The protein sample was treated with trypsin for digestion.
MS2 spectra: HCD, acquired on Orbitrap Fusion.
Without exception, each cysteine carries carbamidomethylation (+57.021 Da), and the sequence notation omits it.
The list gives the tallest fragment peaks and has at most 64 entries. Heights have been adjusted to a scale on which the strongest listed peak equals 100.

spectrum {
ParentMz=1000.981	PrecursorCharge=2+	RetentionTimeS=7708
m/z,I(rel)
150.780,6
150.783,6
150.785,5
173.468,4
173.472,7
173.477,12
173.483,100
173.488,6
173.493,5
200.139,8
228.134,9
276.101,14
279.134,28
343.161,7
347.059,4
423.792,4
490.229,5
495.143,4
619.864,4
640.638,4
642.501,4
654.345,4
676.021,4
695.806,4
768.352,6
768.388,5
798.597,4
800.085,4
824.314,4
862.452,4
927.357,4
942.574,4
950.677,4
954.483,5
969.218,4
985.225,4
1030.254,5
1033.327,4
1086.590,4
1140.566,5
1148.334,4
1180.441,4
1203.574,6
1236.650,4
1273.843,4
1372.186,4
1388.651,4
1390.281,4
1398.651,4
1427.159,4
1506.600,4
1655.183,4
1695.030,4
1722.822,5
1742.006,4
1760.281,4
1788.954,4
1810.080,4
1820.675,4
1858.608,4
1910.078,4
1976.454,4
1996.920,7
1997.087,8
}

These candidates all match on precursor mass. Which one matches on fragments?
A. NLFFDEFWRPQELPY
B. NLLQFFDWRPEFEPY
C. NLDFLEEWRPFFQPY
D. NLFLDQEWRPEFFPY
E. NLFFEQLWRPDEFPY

Option C.

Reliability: 99%
Matched peaks: 200.139 is a2; 228.134 is b2; 279.134 is y2; 343.161 is b3; 490.229 is b4; 954.483 is y7; 1140.566 is y8; 1203.574 is b9; 1398.651 is y10; 1722.822 is b13